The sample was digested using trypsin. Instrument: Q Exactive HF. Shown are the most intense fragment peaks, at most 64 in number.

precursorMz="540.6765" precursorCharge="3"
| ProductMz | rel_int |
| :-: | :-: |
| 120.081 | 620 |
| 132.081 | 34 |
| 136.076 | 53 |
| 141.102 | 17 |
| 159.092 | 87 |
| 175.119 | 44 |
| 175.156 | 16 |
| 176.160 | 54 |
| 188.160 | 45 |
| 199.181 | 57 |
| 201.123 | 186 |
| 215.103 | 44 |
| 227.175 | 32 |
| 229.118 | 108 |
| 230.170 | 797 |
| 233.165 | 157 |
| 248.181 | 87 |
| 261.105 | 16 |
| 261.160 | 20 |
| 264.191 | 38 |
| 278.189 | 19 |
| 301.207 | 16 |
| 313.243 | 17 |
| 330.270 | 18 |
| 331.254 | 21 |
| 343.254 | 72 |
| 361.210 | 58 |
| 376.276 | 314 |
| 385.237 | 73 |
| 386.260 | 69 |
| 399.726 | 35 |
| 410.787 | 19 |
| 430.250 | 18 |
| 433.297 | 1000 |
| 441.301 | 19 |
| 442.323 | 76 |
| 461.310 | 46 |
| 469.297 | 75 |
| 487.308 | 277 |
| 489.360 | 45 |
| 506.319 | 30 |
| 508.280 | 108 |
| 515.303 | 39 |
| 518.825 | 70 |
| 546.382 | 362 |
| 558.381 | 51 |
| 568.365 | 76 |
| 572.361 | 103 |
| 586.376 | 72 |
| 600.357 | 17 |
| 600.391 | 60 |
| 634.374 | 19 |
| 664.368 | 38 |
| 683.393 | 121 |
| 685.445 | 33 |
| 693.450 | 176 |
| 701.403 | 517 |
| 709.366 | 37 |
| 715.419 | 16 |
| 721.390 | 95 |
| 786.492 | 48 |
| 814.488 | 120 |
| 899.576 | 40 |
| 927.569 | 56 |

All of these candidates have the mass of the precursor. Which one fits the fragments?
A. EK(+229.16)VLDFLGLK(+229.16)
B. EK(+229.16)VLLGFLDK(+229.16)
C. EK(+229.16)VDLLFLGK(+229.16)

Option C.

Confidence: firm
Fragment annotation: 433.30 y2, 230.17 cleaved tag, 120.08 F immonium, 701.40 b4, 546.38 y3, 376.28 y1, 487.31 b2, 201.12 internal DL-CO, 693.45 y4, 233.17 internal LF-CO, 683.39 b4-H2O, 814.49 b5, 229.12 internal DL, 572.36 internal K(+229.16)VD, 568.37 b3-H2O, 469.30 b2-H2O, 586.38 b3, 199.18 internal LL-CO, 927.57 b6, 558.38 a3, 786.49 a5, 215.10 internal VD, 899.58 a6, 685.45 internal K(+229.16)VDL, 227.18 internal LL, 261.16 internal LF